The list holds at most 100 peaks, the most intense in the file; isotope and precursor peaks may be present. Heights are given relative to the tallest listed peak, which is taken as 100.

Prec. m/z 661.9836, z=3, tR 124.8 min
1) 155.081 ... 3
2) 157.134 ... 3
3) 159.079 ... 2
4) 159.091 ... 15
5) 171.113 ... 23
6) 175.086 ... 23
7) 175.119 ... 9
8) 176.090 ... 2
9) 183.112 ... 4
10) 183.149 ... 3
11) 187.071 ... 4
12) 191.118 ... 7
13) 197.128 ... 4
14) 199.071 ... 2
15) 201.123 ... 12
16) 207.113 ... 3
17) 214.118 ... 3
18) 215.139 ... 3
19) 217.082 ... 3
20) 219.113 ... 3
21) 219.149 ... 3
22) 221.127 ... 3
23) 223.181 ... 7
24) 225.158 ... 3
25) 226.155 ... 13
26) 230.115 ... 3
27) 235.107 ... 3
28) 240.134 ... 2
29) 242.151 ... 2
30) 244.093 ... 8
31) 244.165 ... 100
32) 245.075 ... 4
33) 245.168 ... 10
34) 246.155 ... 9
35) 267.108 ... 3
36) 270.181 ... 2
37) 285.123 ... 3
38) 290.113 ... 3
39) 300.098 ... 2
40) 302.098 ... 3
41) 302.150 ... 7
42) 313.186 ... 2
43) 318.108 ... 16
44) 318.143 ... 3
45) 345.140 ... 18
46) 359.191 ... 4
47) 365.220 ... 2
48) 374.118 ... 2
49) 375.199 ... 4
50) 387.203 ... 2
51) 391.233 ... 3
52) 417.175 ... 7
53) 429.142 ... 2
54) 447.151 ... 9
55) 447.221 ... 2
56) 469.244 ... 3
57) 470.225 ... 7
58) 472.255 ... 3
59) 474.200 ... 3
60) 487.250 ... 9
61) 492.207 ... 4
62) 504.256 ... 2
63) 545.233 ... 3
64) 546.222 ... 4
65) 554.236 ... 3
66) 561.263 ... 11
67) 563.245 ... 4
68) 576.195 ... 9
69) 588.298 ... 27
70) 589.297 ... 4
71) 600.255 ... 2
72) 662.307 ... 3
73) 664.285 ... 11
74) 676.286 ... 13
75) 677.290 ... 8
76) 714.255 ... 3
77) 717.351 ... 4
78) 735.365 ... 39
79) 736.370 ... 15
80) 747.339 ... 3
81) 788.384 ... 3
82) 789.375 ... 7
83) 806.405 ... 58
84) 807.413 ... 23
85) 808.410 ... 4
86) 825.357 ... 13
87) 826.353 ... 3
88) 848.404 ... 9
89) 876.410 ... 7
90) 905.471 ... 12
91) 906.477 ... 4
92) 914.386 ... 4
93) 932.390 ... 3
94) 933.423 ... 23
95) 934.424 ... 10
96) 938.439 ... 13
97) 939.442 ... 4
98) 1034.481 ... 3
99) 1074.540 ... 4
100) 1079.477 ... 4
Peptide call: HETWVDGLLGSLDADEAR (99%)
Chemical formula: C85H130N24O31
Calculated mass: 1982.9334 Da
Error: -2.2 ppm
Share of listed intensity explained: 19%
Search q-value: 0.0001
Protein match: Transcriptional regulator, MarR family (SPOA0405, Q5LKH6)
Position in protein: 123-140
Taxon: Ruegeria pomeroyi
Observed mass: 1982.929 Da
Residues the ladder does not order: H1-E2, T3-W4, V5-G7, A14-D15
Identified fragments: [(159.091, "imm. W"), (175.119, "y1"), (246.155, "y2"), (267.108, "b2"), (375.199, "y3"), (554.236, "b4"), (561.263, "y5"), (676.286, "y6"), (677.290, "y6 iso1"), (789.375, "y7"), (825.357, "b7"), (826.353, "b7 iso1"), (876.410, "y8"), (933.423, "y9"), (934.424, "y9 iso1"), (938.439, "b8"), (939.442, "b8 iso1")]

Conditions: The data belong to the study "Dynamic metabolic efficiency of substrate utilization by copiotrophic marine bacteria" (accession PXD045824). Species listed for the study: Alteromonas macleodii and Ruegeria pomeroyi DSS-3. Sample details: strain: DSS-3; material: cells; medium: acetate. The sample was digested using trypsin. The mass spectrometer was Orbitrap Fusion.